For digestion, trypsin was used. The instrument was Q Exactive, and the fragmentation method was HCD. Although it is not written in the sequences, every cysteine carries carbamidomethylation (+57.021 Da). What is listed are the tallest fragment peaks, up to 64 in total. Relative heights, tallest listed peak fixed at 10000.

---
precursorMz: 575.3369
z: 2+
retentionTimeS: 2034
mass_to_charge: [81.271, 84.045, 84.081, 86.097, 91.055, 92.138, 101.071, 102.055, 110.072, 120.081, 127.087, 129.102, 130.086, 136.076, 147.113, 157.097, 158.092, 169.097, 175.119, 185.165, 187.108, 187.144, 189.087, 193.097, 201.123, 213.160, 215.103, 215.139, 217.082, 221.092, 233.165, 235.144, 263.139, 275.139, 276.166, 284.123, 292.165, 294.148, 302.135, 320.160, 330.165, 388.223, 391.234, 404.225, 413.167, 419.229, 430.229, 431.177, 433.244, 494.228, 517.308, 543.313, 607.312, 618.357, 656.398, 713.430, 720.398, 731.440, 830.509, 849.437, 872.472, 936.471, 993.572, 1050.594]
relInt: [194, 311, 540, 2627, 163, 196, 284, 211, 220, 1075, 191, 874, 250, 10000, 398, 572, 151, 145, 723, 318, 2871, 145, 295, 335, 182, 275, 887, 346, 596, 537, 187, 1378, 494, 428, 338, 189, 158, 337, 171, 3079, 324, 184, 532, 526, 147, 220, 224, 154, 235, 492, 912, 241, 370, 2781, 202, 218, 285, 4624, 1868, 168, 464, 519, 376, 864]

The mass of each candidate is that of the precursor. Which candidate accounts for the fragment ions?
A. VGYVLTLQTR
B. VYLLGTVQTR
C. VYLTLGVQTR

The peptide is VGYVLTLQTR (A). b and y ions that find a matching peak: 12 for A, 5 for B and 5 for C.

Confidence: firm, 99%
Peak labels:
- immonium Q-NH3, 84.045
- immonium L/I, 86.097
- immonium Q, 101.071
- a2, 129.102
- immonium Y, 136.076
- b2, 157.097
- y1-NH3, 158.092
- y1, 175.119
- internal-VL-CO, 185.165
- internal-LT-CO, 187.144
- internal-GY-CO, 193.097
- internal-VL, 213.160
- internal-LT, 215.139
- internal-GY, 221.092
- internal-YV-CO, 235.144
- internal-YV, 263.139
- y2, 276.166
- a3, 292.165
- b3, 320.160
- a4, 391.234
- y3, 404.225
- b4, 419.229
- internal-GYVL, 433.244
- y4, 517.308
- y5, 618.357
- y6-H2O, 713.430
- y6, 731.440
- y7, 830.509
- y8, 993.572
- y9, 1050.594